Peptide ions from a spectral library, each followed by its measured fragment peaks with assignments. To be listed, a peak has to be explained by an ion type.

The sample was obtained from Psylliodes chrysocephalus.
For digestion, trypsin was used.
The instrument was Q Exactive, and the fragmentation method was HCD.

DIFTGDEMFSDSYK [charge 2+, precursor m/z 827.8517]
120.081	665	imm. F
129.103	42	y1-H2O+
130.087	25	y1-NH3+
136.076	25	imm. Y
147.113	58	y1+
159.076	18	internal TG
201.123	999	a2+
221.129	235	internal FT-CO
229.118	594	b2+
231.113	41	internal FT-H2O
245.076	15	internal DE
249.123	221	internal FT
261.159	23	internal IF
274.102	46	internal TGD
302.099	21	internal GDE
310.176	48	y2+
358.175	17	b3-H2O+
376.187	156	b3+
397.208	152	y3+
421.172	81	internal FTGD
477.235	68	b4+
512.235	94	y4+
516.247	18	b5-H2O+
599.268	233	y5+
631.259	21	y11-H2O++
640.260	37	y11++
704.790	99	y12-H2O++
713.798	33	y12++
746.337	249	y6+
818.844	16	p-H2O++
877.375	185	y7+
988.407	41	y8-H2O+
1006.419	165	y8+
1121.448	128	y9+
1160.457	34	y10-H2O+
1178.467	599	y10+
1261.495	34	y11-H2O+
1279.514	495	y11+
1408.565	36	y12-H2O+
1426.582	212	y12+
Conf.: 0.99

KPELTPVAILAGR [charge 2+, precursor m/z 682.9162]
101.108	34	a1+
169.134	35	internal PV-CO
175.119	90	y1+
185.128	32	internal AI
197.129	41	internal PV
199.108	83	internal TP
208.144	29	b2-H2O+
209.128	68	b2-NH3+
215.139	29	internal LT
226.155	317	b2+
227.102	231	internal PE
303.177	32	y3+
327.202	41	a3+
337.187	161	b3-H2O+
340.187	198	internal PEL
355.197	99	b3+
398.755	38	y8++
416.260	51	y4+
440.286	35	a4+
441.232	133	internal PELT
450.270	34	b4-H2O+
468.282	140	b4+
541.333	31	a5+
551.319	67	b5-H2O+
569.330	256	b5+
600.386	71	y6+
609.867	66	y12-H2O++
618.869	270	y12++
673.913	484	p-H2O++
699.445	39	y7+
796.505	999	y8+
897.551	376	y9+
949.574	32	b9+
1010.636	276	y10+
1121.664	36	y11-H2O+
1139.681	322	y11+
1236.730	376	y12+
Conf.: 0.99

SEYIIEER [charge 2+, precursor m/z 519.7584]
84.045	48	imm. E-H2O
86.097	289	imm. L/I
102.056	51	imm. E
136.076	833	imm. Y
158.092	48	y1-NH3+
175.119	251	y1+
189.087	831	a2+
199.071	43	b2-H2O+
217.082	999	b2+
243.134	30	internal IE
249.159	310	internal YI-CO
277.154	97	internal YI
304.161	306	y2+
380.145	380	b3+
433.204	231	y3+
493.229	34	b4+
546.288	831	y4+
659.373	552	y5+
822.436	634	y6+
Conf.: 0.99

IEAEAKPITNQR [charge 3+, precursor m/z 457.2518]
101.071	28	imm. Q
102.055	78	imm. E
173.092	59	internal EA-CO
175.119	171	y1+
200.139	445	internal AK
201.088	153	internal EA
215.139	458	a2+
243.134	237	b2+
272.124	35	internal AEA
312.118	28	internal EAE-H2O
330.129	66	internal EAE
428.752	67	y7++
518.263	97	y4+
519.781	36	y9-H2O++
564.314	309	y10++
613.339	72	y5-H2O+
619.829	122	y11-H2O++
620.312	79	y11-NH3++
628.830	278	y11++
631.349	31	y5+
728.404	999	y6+
927.522	67	y8+
Conf.: 0.99

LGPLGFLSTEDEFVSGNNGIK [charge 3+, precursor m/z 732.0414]
187.108	37	internal VS
201.123	53	internal LS
245.077	117	internal ED
268.165	72	b3+
317.218	40	y3+
394.717	35	y8++
431.260	39	y4+
557.341	43	a6+
585.343	144	b6+
602.328	280	y6+
670.428	36	a7+
672.332	58	y7-NH3+
689.358	999	y7+
698.429	105	b7+
788.427	380	y8+
935.498	131	y9+
1130.577	98	b11+
1241.604	52	b12-H2O+
1259.615	205	b12+
1406.678	59	b13+
Conf.: 0.99

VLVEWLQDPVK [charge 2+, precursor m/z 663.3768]
129.102	114	y1-H2O+
130.087	52	y1-NH3+
147.113	118	y1+
159.092	119	imm. W
185.165	908	a2+
197.130	45	internal PV
201.123	400	internal VE-CO
213.160	999	b2+
229.119	296	internal VE
312.228	124	b3+
342.202	59	internal LVE
343.234	326	y3+
415.197	83	internal VEW
441.274	45	b4+
458.261	133	y4+
586.320	154	y5+
699.405	210	y6+
885.482	402	y7+
996.516	57	y8-H2O+
1014.526	384	y8+
1113.593	398	y9+
Conf.: 0.99